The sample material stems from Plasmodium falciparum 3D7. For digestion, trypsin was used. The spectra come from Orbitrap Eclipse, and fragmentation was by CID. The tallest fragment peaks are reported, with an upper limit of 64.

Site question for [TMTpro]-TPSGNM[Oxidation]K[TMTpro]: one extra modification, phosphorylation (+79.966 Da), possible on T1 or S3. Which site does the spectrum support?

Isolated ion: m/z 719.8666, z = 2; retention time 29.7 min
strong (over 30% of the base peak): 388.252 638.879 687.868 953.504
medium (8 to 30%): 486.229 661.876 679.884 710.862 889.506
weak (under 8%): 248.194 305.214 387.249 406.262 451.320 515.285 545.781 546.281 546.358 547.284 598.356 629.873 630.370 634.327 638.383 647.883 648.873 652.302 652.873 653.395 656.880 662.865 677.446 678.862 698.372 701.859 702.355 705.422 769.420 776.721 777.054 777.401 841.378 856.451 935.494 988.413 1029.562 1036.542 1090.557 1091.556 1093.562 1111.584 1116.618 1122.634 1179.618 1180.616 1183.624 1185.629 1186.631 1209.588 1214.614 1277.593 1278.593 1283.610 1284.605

The site turns out to be T1: [TMTpro]-T[Phospho]PSGNM[Oxidation]K[TMTpro]. A modification at T1 accounts for b(1) at 486.229, y(5) at 856.451 and y(6) at 953.504, whereas one at S3 does not.

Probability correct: 0.99
Fragment matches: 305.214 cleaved tag | 451.320 y(1) | 486.229 b(1) | 598.356 y(2) | 652.302 b(3)-H2O | 687.868 precursor-CH4SO²⁺ | 705.422 y(4)-CH4SO | 710.862 precursor-H2O²⁺ | 769.420 y(4) | 841.378 b(5) | 856.451 y(5) | 889.506 y(6)-CH4SO | 935.494 y(6)-H2O | 953.504 y(6) | 988.413 b(6)